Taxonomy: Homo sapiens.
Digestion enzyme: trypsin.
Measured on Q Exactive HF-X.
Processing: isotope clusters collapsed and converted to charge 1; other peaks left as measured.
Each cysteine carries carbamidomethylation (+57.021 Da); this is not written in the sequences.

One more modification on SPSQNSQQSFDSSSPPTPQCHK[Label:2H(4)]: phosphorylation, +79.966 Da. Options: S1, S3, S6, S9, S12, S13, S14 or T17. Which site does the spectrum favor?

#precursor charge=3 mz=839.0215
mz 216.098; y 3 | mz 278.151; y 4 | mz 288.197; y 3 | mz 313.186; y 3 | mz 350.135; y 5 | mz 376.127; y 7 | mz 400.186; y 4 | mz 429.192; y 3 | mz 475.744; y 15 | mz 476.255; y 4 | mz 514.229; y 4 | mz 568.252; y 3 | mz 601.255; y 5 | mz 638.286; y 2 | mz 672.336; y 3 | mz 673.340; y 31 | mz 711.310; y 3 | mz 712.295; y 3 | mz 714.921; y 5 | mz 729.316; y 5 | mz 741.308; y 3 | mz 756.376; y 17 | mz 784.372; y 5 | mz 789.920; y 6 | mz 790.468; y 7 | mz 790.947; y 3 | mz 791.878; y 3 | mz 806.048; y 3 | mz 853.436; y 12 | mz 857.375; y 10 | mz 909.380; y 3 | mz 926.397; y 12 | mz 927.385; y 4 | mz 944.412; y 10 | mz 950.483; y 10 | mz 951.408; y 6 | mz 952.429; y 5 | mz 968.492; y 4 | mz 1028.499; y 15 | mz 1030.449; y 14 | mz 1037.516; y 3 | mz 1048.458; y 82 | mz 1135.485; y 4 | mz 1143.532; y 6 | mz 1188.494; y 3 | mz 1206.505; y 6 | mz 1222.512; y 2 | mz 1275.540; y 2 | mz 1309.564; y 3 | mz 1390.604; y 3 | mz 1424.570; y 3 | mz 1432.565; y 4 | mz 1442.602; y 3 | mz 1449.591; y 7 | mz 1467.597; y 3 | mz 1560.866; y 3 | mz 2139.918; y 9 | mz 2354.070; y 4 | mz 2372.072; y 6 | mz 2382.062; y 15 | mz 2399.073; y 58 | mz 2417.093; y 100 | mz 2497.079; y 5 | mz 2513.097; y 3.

Modified at T17: SPSQNSQQSFDSSSPPT[Phospho]PQCHK[Label:2H(4)]. Placement on T17 fits y7+ at 951.408, y8+ at 1048.458 and b14+ at 1467.597; placement on S14 does not. Placement on T17 fits y7+ at 951.408, y8+ at 1048.458 and y9+ at 1135.485; placement on S13 does not. The ions y7+ at 951.408, y8+ at 1048.458 and y9+ at 1135.485 fit T17 and not S12.

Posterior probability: 95%
Ions assigned: y8+ 1048.46 | y5+ 673.34 | y6-H3PO4+ 756.38 | y8-H3PO4++ 475.74 | y8-H2O+ 1030.45 | y7-H3PO4+ 853.44 | b9-H2O+ 926.40 | y8-H3PO4+ 950.48 | b8+ 857.38 | b9+ 944.41 | int(PPT[Phospho]) 376.13 | b14-H2O+ 1449.59 | b11+ 1206.51 | y7+ 951.41 | int(SFD) 350.14 | y17-H3PO4++ 952.43 | b7+ 729.32 | b6+ 601.26 | b4+ 400.19 | b5+ 514.23 | b9-NH3+ 927.39 | y9+ 1135.49 | y9-H3PO4+ 1037.52 | b14+ 1467.60 | b11-H2O+ 1188.49 | y9++ 568.25 | b7-NH3+ 712.30 | b7-H2O+ 711.31 | int(SQ) 216.10 | y2+ 288.20 | y12+ 1424.57 | y11+ 1309.56 | b12-H2O+ 1275.54 | y10+ 1222.51